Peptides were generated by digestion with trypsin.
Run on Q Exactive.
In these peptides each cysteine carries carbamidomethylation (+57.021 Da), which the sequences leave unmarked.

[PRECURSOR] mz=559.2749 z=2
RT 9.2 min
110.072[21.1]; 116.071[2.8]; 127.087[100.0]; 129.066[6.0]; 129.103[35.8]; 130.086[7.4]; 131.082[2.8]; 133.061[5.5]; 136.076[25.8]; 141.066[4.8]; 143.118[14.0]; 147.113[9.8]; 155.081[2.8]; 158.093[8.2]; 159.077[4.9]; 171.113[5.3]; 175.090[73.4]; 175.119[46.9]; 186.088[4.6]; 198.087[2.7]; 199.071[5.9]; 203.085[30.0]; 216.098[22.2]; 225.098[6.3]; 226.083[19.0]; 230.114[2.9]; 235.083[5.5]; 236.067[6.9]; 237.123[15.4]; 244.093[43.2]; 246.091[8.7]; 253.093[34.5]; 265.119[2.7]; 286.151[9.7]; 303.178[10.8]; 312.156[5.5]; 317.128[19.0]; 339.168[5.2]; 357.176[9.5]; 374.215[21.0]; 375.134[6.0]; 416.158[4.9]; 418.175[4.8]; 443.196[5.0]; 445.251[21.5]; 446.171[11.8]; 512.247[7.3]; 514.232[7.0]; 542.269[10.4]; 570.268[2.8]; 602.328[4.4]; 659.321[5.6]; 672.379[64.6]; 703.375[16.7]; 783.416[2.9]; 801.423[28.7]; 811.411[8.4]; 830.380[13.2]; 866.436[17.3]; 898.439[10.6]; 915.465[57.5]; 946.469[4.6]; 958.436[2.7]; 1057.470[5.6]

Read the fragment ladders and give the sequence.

The neutral mass is 1116.535 Da for the 2+ precursor at m/z 559.2749.

y ladder, starting at 19.018 for water plus a proton, read from the C-terminus:
y1 175.119: +156.101 = R
y2 303.178: +128.059 = Q
y3 374.215: +71.037 = A
y4 445.251: +71.036 = A
y6 672.379: +227.128 = perhaps A + R, or L/I + N, or Q + V (order unknown)
y7 801.423: +129.044 = E
y8 915.465: +114.042 = N
From the last y ion up to MH+: 202.08 = perhaps A + M, or D + S, or T + T (order unknown)

From the N-terminus, the b series, with one proton (1.007) as its origin:
b2 203.085: +202.078 = perhaps A + M, or D + S, or T + T (order unknown)
b3 317.128: +114.043 = N
b4 446.171: +129.043 = E

That gives [202.078]NE[227.128]AAQR; these steps do not settle the rest.

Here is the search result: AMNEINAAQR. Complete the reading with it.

AM weighs 202.078, for the gap of 202.078.
IN weighs 227.127, for the gap of 227.128.
Peptide mass: 1116.535 Da (calculated).

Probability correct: 99%
Explained peaks: [(175.090, "a2"), (672.379, "y6"), (915.465, "y8"), (175.119, "y1"), (244.093, "NE internal"), (203.085, "b2"), (801.423, "y7"), (216.098, "NE-28 internal"), (445.251, "y4"), (374.215, "y3"), (226.083, "NE-18 internal"), (317.128, "b3"), (446.171, "b4"), (303.178, "y2"), (898.439, "y8-17"), (542.269, "y5-17"), (286.151, "y2-17"), (357.176, "NEI internal"), (246.091, "MN internal"), (158.093, "y1-17"), (375.134, "MNE internal"), (339.168, "NEI-18 internal"), (418.175, "a4"), (186.088, "NA internal"), (783.416, "y7-18")]